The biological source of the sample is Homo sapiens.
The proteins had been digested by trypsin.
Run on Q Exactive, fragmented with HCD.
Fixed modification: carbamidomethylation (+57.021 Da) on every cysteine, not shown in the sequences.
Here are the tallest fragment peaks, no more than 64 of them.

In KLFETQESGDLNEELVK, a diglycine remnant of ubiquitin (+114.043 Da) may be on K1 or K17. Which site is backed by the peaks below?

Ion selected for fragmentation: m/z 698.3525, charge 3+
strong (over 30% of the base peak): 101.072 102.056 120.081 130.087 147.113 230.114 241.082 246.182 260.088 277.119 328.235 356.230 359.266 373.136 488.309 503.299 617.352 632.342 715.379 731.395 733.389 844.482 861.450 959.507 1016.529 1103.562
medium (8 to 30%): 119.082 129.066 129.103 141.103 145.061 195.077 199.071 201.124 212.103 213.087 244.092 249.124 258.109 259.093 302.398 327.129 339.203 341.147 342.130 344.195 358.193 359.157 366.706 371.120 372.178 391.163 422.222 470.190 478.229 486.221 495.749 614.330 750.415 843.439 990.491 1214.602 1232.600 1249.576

The signal assigned to y1 at 147.113, y9 at 1016.529 and y10 at 1103.562 is compatible with K1 and not with K17. Result: site K1, K[GG]LFETQESGDLNEELVK.

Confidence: 99%
Marked peaks: imm. Q (101.072), imm. E (102.056), imm. F (120.081), y1-H2O (129.103), y1-NH3 (130.087), SG internal (145.061), y1 (147.113), TQ-H2O internal (212.103), TQ internal (230.114), EE-H2O internal (241.082), NE internal (244.092), y2 (246.182), FE-CO internal (249.124), QE internal (258.109), EE internal (259.093), SGD internal (260.088), FE internal (277.119), a2 (328.235), b2-NH3 (339.203), ETQ-H2O internal (341.147), b2 (356.230), b5-H2O++ (358.193), ETQ internal (359.157), y3 (359.266), EEL internal (372.178), NEE internal (373.136), b6-H2O++ (422.222), LNEE internal (486.221), y4 (488.309), b7++ (495.749), b3 (503.299), b4-H2O (614.330), y5 (617.352), b4 (632.342), b5-H2O (715.379), y6 (731.395), b5 (733.389), b6-H2O (843.439), y7 (844.482), b6 (861.450), y8 (959.507), b7 (990.491), y9 (1016.529), y10 (1103.562), y11-H2O (1214.602), y11 (1232.600), b10 (1249.576)